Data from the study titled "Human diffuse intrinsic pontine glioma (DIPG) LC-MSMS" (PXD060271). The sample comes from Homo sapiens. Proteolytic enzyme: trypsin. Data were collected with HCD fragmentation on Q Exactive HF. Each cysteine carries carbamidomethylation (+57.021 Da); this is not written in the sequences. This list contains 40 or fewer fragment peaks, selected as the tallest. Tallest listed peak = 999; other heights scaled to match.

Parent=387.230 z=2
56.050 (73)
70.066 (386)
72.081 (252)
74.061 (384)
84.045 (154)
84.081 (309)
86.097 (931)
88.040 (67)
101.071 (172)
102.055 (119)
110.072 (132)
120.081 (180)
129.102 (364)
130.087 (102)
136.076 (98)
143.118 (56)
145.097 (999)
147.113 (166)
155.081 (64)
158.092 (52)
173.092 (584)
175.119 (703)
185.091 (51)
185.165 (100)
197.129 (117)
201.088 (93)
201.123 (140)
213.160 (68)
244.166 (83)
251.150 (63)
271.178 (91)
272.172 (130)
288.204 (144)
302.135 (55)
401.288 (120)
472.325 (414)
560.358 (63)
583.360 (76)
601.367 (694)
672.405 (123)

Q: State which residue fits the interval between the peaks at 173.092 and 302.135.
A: Gap 129.043: glutamate (E), residue mass 129.043.

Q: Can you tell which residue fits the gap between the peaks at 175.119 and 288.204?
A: The residue mass of leucine or isoleucine (L/I) is 113.084, which matches the gap of 113.085.

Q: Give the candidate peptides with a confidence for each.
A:
  TAEAIIR	0.98

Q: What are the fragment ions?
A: 74.061 -> a1, 84.045 -> imm(E-H2O), 86.097 -> imm(L/I), 102.055 -> imm(E), 145.097 -> a2, 155.081 -> b2-H2O, 158.092 -> y1-NH3, 173.092 -> b2, 175.119 -> y1, 201.088 -> internal AE, 271.178 -> y2-NH3, 288.204 -> y2, 302.135 -> b3, 401.288 -> y3, 472.325 -> y4, 583.360 -> y5-H2O, 601.367 -> y5, 672.405 -> y6

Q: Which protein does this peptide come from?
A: Centrosomal protein of 170 kDa (CEP170, Q5SW79), residues 1180 to 1186; it is shared, with other genes numbering 1.

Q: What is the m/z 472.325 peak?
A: m/z 472.325: y4, the last 4 residues (AIIR), charge 1+.

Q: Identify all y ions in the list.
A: y1, y2, y3, y4, y5 and y6.